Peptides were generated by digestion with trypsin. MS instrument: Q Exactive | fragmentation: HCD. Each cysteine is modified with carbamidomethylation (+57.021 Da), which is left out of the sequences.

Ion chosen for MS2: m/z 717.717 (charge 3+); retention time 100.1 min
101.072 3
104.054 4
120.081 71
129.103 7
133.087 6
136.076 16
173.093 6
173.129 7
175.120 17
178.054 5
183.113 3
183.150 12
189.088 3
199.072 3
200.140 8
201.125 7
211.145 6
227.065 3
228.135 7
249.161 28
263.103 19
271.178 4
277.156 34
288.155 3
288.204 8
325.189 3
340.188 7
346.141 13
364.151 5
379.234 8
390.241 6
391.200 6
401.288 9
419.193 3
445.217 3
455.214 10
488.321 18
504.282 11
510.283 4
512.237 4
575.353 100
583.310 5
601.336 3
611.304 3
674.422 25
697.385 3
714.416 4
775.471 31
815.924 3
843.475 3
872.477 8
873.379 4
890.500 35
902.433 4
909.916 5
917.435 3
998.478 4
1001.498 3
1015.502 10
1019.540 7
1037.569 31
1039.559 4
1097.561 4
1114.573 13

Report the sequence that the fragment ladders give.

The precursor at m/z 717.717 with charge 3+ has a neutral mass of 2150.129 Da.

The y series is read from the C-terminus and starts from water plus a proton (19.018):
y1 175.120: +156.102 = R
y2 288.204: +113.084 = L/I
y3 401.288: +113.084 = L/I
y4 488.321: +87.033 = S
y5 575.353: +87.032 = S
y6 674.422: +99.069 = V
y7 775.471: +101.049 = T
y8 890.500: +115.029 = D
y9 1037.569: +147.069 = F
Step from the final y ion to the whole peptide (MH+): 1113.57 = an open gap

b ions: N-terminus first, starting mass one proton (1.007):
b2 277.156: +276.149 = perhaps L/I + Y (order unknown)
b3 390.241: +113.085 = L/I
b4 504.282: +114.041 = N
b5 601.336: +97.054 = P
b6 714.416: +113.080 = L/I
b ion 1114.573: +400.157 = an open gap

Putting the steps together: [276.149]LNPL[400.157]FDTVSSLLR. This is not a full sequence. Any L could be I.

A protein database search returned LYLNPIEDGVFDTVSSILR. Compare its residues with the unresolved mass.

276.149 Da is LY, whose residues add up to 276.147.
400.157 Da is EDGV, whose residues add up to 400.159.
Its calculated mass is 2150.126 Da, and the precursor gives 2150.129.

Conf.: 99%
Assigned peaks:
175.120: y(1)
288.204: y(2)
401.288: y(3)
488.321: y(4)
575.353: y(5)
674.422: y(6)
775.471: y(7)
890.500: y(8)
1037.569: y(9)
1019.540: y(18)^2
277.156: b(2)
390.241: b(3)
504.282: b(4)
601.336: b(5)
714.416: b(6)
1114.573: b(10)
271.178: y(2)-NH3
379.234: y(7)-H2O^2
510.283: y(9)-H2O^2
815.924: y(15)-NH3^2
998.478: b(9)-NH3
1097.561: b(10)-NH3
249.161: a(2)
173.129: int TV-CO
183.113: int TV-H2O
183.150: int PI-CO
200.140: int LN-CO
201.125: int TV
211.145: int PI
228.135: int LN
263.103: int FD
288.155: int TVS
325.189: int LNP
340.188: int PIE
346.141: int FDT-H2O
364.151: int FDT
391.200: int YLN
419.193: int DGVF
455.214: int PIED
512.237: int PIEDG
611.304: int PIEDGV
120.081: imm F
136.076: imm Y